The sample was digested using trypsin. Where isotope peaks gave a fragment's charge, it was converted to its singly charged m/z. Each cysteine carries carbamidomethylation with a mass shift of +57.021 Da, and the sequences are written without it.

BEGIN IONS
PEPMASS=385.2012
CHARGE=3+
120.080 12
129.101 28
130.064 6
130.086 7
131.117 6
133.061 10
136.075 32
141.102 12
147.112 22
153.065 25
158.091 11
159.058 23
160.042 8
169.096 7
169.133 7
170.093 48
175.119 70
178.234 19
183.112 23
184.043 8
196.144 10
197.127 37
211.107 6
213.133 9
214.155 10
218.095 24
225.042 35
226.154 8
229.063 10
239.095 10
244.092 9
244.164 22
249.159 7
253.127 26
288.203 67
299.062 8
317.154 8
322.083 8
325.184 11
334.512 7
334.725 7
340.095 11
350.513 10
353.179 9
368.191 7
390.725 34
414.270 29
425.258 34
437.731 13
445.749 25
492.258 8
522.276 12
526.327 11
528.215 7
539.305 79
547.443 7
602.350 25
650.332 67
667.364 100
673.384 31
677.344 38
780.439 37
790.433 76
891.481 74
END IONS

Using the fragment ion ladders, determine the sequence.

Precursor record: m/z 385.2012 | charge 3+ | neutral mass 1152.582 Da.

y ions read from the C-terminal end; the starting point is water plus a proton (19.018):
y1 175.119: +156.101 = R
y2 288.203: +113.084 = L/I
y3 425.258: +137.055 = H
y4 539.305: +114.047 = N
y5 667.364: +128.059 = Q
y6 780.439: +113.075 = L/I
From the end of the y ladder to the whole peptide (MH+): 373.15 = an unread stretch

These singly charged ions give only part of the sequence: <373.15>LQNHLR. L stands for leucine or isoleucine, which have the same mass.

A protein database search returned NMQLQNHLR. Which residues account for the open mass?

373.15 = NMQ (calculated 373.142)
The whole peptide comes to 1152.582 Da, against 1152.582 measured.

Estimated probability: 99%
Assigned peaks: 175.119 = y1+; 288.203 = y2+; 425.258 = y3+; 213.133 = y3++; 539.305 = y4+; 667.364 = y5+; 780.439 = y6+; 390.725 = y6++; 158.091 = y1-NH3+; 522.276 = y4-NH3+; 650.332 = y5-NH3+; 891.481 = y7-NH3+; 229.063 = b2-NH3+; 218.095 = a2+